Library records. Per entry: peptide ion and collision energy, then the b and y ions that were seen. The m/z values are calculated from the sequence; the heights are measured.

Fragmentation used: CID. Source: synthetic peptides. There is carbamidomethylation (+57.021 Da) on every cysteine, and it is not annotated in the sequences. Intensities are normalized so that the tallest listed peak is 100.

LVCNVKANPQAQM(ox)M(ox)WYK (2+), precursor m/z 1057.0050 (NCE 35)
586.302 25% = b5 | 785.434 42% = b7 | 790.326 17% = y5 | 870.913 17% = y14²⁺ | 899.477 75% = b8 |
902.421 8% = b15²⁺ | 950.929 42% = y15²⁺ | 983.952 17% = b16²⁺ | 989.422 17% = y7 | 996.530 17% = b9 |
1124.588 17% = b10 | 1195.625 17% = b11 | 1214.533 100% = y9 | 1323.684 8% = b12 | 1328.576 50% = y10 |
1399.613 58% = y11 | 1527.708 33% = y12

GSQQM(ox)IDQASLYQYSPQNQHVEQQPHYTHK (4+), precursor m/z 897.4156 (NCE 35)
284.172 1% = y2 | 385.219 2% = y3 | 391.701 2% = y6²⁺ | 401.178 3% = b4 | 455.730 3% = y7²⁺ |
468.565 1% = y11³⁺ | 511.252 1% = y12³⁺ | 548.283 6% = y4 | 549.266 3% = y13³⁺ | 584.281 2% = y9²⁺ |
624.303 8% = y15³⁺ | 633.815 1% = y10²⁺ | 653.314 15% = y16³⁺ | 661.297 19% = b6 | 685.342 3% = y5 |
702.344 4% = y11²⁺ | 707.668 8% = y17³⁺ | 750.354 7% = y18³⁺ | 766.374 2% = y12²⁺ | 776.324 11% = b7 |
782.394 9% = y6 | 804.709 39% = y19³⁺ | 823.395 4% = y13²⁺ | 842.403 9% = y20³⁺ | 871.414 13% = y21³⁺ |
887.424 14% = y14²⁺ | 904.383 2% = b8 | 935.951 72% = y15²⁺ | 937.779 7% = y23³⁺ | 975.420 9% = b9 |
976.122 47% = y24³⁺ | 979.467 80% = y16²⁺ | 1013.816 38% = y25³⁺ | 1038.512 3% = y8 | 1060.999 100% = y17²⁺ |
1062.452 17% = b10 | 1062.828 43% = y26³⁺ | 1068.148 1% = b27³⁺ | 1101.830 9% = b28³⁺ | 1105.514 32% = y27³⁺ |
1125.028 29% = y18²⁺ | 1147.516 8% = b29³⁺ | 1167.554 3% = y9 | 1175.536 13% = b11 | 1206.559 51% = y19²⁺ |
1210.550 1% = b21²⁺ | 1263.101 7% = y20²⁺ | 1275.072 2% = b22²⁺ | 1306.617 7% = y21²⁺ | 1338.599 6% = b12 |
1342.136 2% = y22²⁺ | 1403.682 3% = y11 | 1466.658 4% = b13 | 1629.721 1% = b14

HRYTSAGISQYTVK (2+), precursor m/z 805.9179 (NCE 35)
246.181 6% = y2 | 294.167 12% = b2 | 347.229 15% = y3 | 387.188 4% = b7²⁺ | 443.730 15% = b8²⁺ |
457.231 4% = b3 | 487.246 10% = b9²⁺ | 510.292 21% = y4 | 551.275 38% = b10²⁺ | 558.278 10% = b4 |
577.806 2% = y11²⁺ | 632.807 60% = b11²⁺ | 638.351 10% = y5 | 645.310 8% = b5 | 659.338 6% = y12²⁺ |
683.331 88% = b12²⁺ | 716.347 31% = b6 | 725.383 81% = y6 | 732.865 100% = b13²⁺ | 737.388 15% = y13²⁺ |
773.369 21% = b7 | 838.467 4% = y7 | 886.453 73% = b8 | 895.488 17% = y8 | 966.525 8% = y9 |
973.485 12% = b9 | 1053.557 12% = y10 | 1101.544 42% = b10 | 1154.605 8% = y11 | 1264.607 33% = b11 |
1317.668 29% = y12 | 1365.655 12% = b12 | 1464.723 17% = b13

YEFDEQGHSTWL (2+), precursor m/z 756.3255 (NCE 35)
293.113 23% = b2 | 318.181 19% = y2 | 419.229 2% = y3 | 440.182 6% = b3 | 479.225 1% = y8²⁺ |
503.699 1% = b8²⁺ | 506.261 3% = y4 | 536.738 3% = y9²⁺ | 555.209 9% = b4 | 597.739 3% = b10²⁺ |
610.273 22% = y10²⁺ | 643.320 6% = y5 | 674.794 3% = y11²⁺ | 684.251 7% = b5 | 690.778 100% = b11²⁺ |
700.341 23% = y6 | 812.310 8% = b6 | 828.400 9% = y7 | 869.331 2% = b7 | 957.442 12% = y8 |
1006.390 9% = b8 | 1072.469 14% = y9 | 1093.422 6% = b9 | 1194.470 49% = b10 | 1219.538 29% = y10 |
1380.549 4% = b11

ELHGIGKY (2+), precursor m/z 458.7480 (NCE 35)
182.081 54% = y1 | 337.685 100% = y6²⁺ | 367.198 38% = y3 | 368.211 46% = b7²⁺ | 380.193 23% = b3 |
394.227 31% = y7²⁺ | 437.214 15% = b4 | 537.303 54% = y5 | 550.298 15% = b5 | 607.320 8% = b6 |
674.362 23% = y6 | 735.415 38% = b7

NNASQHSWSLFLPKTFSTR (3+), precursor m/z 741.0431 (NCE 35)
229.093 4% = b2 | 276.167 2% = y2 | 300.130 6% = b3 | 326.644 1% = b6²⁺ | 363.199 1% = y3 |
370.208 3% = y6²⁺ | 387.162 3% = b4 | 418.735 26% = y7²⁺ | 463.199 2% = b8²⁺ | 475.277 10% = y8²⁺ |
506.715 6% = b9²⁺ | 510.267 7% = y4 | 515.221 4% = b5 | 548.811 7% = y9²⁺ | 563.257 8% = b10²⁺ |
605.353 12% = y10²⁺ | 611.315 26% = y5 | 636.791 20% = b11²⁺ | 648.869 12% = y11²⁺ | 652.280 12% = b6 |
693.333 14% = b12²⁺ | 785.425 36% = y13²⁺ | 805.907 4% = b14²⁺ | 836.462 100% = y7 | 853.954 67% = y14²⁺ |
856.431 11% = b15²⁺ | 917.984 20% = y15²⁺ | 925.391 10% = b8 | 929.965 7% = b16²⁺ | 949.547 17% = y8 |
961.500 88% = y16²⁺ | 973.481 12% = b17²⁺ | 997.018 40% = y17²⁺ | 1012.423 14% = b9 | 1024.005 4% = b18²⁺ |
1054.040 4% = y18²⁺ | 1096.615 9% = y9 | 1125.507 4% = b10 | 1209.699 2% = y10 | 1272.576 8% = b11 |
1296.731 3% = y11 | 1385.660 11% = b12